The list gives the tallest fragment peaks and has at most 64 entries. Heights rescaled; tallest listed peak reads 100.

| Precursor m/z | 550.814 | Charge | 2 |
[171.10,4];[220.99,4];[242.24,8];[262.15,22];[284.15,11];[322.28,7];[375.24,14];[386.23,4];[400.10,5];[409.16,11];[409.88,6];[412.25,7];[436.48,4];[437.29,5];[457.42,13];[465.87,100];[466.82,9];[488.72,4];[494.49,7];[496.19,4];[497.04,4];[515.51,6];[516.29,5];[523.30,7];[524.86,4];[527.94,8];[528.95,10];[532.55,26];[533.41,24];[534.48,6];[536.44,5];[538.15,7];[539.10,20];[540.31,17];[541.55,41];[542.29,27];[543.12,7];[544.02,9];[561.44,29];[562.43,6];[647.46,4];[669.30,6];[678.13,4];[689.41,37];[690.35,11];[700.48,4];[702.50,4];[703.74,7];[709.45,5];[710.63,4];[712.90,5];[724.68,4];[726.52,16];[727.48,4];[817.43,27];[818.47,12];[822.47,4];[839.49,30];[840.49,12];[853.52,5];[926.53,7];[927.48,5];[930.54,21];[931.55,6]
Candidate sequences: {"GILQQWISR": "very strong, 99%"}
Elemental formula: C50H81N15O13
Theoretical neutral mass: 1099.6138 Da
Matched intensity: 59%
Backbone bonds with an ion: 7 of 8
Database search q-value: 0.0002
Marked peaks: 262.15 y2, 375.24 y3, 561.44 y4, 689.41 y5, 817.43 y6, 409.16 y6^2, 930.54 y7, 465.87 y7^2, 171.10 b2, 284.15 b3, 412.25 b4, 726.52 b6, 839.49 b7, 926.53 b8, 523.30 b5-NH3, 709.45 b6-NH3, 822.47 b7-NH3, 541.55 p-H2O^2, 562.43 y4 M+1, 690.35 y5 M+1, 727.48 b6 M+1, 818.47 y6 M+1, 840.49 b7 M+1, 927.48 b8 M+1, 931.55 y7 M+1

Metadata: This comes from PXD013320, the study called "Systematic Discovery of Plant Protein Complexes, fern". The sample was sourced from Ceratopteris richardii. Frozen fronds powdered, extracted in Tris/NaCl/NP40 buffer, fractionated by SEC (BioSep SEC-s4000), SP3 bead digestion with trypsin, C18 desalting, Orbitrap Fusion data-dependent CID, 75 min gradient. Enzymatic digestion was performed using trypsin. Mass spectrometer used: Orbitrap Fusion. Fragments were measured at unit resolution, so match them within 0.5 m/z.